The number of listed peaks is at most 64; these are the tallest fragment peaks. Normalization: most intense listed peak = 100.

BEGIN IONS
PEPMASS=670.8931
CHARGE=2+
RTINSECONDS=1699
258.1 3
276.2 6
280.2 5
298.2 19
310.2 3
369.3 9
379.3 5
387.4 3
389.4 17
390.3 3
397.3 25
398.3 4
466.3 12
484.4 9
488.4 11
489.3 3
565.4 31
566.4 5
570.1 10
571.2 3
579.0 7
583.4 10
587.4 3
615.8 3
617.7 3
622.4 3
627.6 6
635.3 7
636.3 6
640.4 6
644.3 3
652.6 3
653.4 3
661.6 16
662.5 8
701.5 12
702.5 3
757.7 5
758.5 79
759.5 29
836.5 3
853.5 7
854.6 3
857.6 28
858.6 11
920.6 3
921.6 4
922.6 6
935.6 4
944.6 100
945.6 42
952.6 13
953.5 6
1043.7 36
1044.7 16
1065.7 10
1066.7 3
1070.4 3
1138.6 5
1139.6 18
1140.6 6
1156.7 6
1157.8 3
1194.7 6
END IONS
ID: SPIVSVGNVVIEK
Confidence in the match: almost certain
Modifications: none
Chemical formula: C60H105N15O19
Precursor error: +0.4 ppm
Matched intensity: 88%
Bonds covered: 12 of 12
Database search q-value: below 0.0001
Protein: NAD(P)H-dependent oxidoreductase subunit E (B2M23_19315, A0AAC9QXI3)
Stretches of unproven order: none
Marked peaks:
* 944.6 = y9
* 758.5 = y7
* 945.6 = y9 M+1
* 1043.7 = y10
* 565.4 = b6-H2O
* 759.5 = y7 M+1
* 857.6 = y8
* 397.3 = b4
* 298.2 = b3
* 1139.6 = y11-NH3
* 389.4 = y3
* 1044.7 = y10 M+1
* 952.6 = b10
* 466.3 = b5-H2O
* 701.5 = y6
* 858.6 = y8 M+1
* 488.4 = y4
* 583.4 = b6
* 570.1 = y11-H2O++
* 1065.7 = b11
* 484.4 = b5
* 369.3 = a4
* 853.5 = b9
* 579.0 = y11++
* 1156.7 = y11
* 627.6 = y12++
* 953.5 = b10 M+1
* 640.4 = b7
* 1140.6 = y11-NH3 M+1
* 276.2 = y2
* 1194.7 = b12
* 566.4 = b6-H2O M+1
* 280.2 = b3-H2O
* 379.3 = b4-H2O
* 398.3 = b4 M+1
* 935.6 = b10-NH3
* 587.4 = y5
* 702.5 = y6 M+1
* 622.4 = b7-H2O
* 1157.8 = y11 M+1
* 258.1 = y2-H2O
* 489.3 = y4 M+1
* 1066.7 = b11 M+1
* 390.3 = y3 M+1
* 854.6 = b9 M+1
* 836.5 = b9-NH3

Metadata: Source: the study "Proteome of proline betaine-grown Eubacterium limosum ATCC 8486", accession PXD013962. Sample organism: Eubacterium limosum. Sample conditions: strain: ATCC 8486; material: cells; medium: defined medium with 50 mM proline betaine; treatment: growth substrate proline betaine. Peptides were produced with trypsin as the protease. Instrument: Orbitrap Fusion. Low-resolution MS/MS; allow 0.5 m/z on fragment masses.